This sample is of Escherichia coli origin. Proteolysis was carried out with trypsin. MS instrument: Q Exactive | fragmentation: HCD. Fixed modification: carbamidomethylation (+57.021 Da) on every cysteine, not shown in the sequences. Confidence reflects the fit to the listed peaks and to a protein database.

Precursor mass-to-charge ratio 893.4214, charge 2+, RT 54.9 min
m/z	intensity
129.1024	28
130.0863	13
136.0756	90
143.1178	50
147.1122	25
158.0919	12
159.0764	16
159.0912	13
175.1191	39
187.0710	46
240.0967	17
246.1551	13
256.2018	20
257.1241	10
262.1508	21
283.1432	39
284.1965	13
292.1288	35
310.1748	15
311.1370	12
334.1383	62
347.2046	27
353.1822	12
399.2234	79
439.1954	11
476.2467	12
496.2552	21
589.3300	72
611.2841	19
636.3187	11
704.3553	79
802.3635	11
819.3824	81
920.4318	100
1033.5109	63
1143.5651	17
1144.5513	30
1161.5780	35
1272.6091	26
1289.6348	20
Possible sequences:
  GEFYQQLTN(deam)DLETAR	confident
Elemental formula: C77H116N20O29
Calculated monoisotopic mass: 1784.8217 Da
Mass error: +3.7 ppm
Explained intensity: 74%
Bond coverage: 13 of 14
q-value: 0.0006
Peak identities: 136.0756 imm(Y), 158.0919 y1-NH3, 159.0764 a2, 175.1191 y1, 187.0710 b2, 246.1551 y2, 257.1241 int QQ, 283.1432 int FY-CO, 292.1288 int YQ, 311.1370 int FY, 334.1383 b3, 347.2046 y3, 439.1954 int FYQ, 476.2467 y4, 589.3300 y5, 636.3187 y11-H2O++, 704.3553 y6, 802.3635 y7-NH3, 819.3824 y7, 920.4318 y8, 1033.5109 y9, 1143.5651 y10-H2O, 1144.5513 y10-NH3, 1161.5780 y10, 1272.6091 y11-NH3, 1289.6348 y11